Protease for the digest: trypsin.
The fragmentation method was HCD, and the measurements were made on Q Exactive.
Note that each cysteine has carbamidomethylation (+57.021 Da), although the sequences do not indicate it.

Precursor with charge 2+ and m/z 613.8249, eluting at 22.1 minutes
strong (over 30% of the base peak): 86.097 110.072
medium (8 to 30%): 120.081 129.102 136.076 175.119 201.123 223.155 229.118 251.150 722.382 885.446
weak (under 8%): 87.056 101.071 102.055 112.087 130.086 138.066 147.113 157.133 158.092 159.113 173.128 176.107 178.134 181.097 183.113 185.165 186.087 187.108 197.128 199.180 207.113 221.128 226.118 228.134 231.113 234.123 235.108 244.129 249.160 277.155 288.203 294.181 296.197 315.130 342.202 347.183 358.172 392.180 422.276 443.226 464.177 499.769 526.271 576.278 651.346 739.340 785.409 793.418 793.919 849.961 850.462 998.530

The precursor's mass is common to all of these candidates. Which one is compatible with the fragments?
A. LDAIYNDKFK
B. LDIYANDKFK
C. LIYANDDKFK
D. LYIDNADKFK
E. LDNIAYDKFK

Candidate B.

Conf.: secure
Fragment matches: 86.097 is imm L/I | 87.056 is imm N | 120.081 is imm F | 129.102 is y1-H2O | 130.086 is y1-NH3 | 136.076 is imm Y | 147.113 is y1 | 158.092 is int AN-CO | 186.087 is int AN | 201.123 is a2 | 207.113 is int YA-CO | 229.118 is b2 | 235.108 is int YA | 244.129 is int DK | 277.155 is y2-NH3 | 294.181 is y2 | 342.202 is b3 | 358.172 is int NDK | 392.180 is int DIY | 422.276 is y3 | 443.226 is y7++ | 464.177 is int YAND | 499.769 is y8++ | 651.346 is y5 | 722.382 is y6 | 885.446 is y7 | 998.530 is y8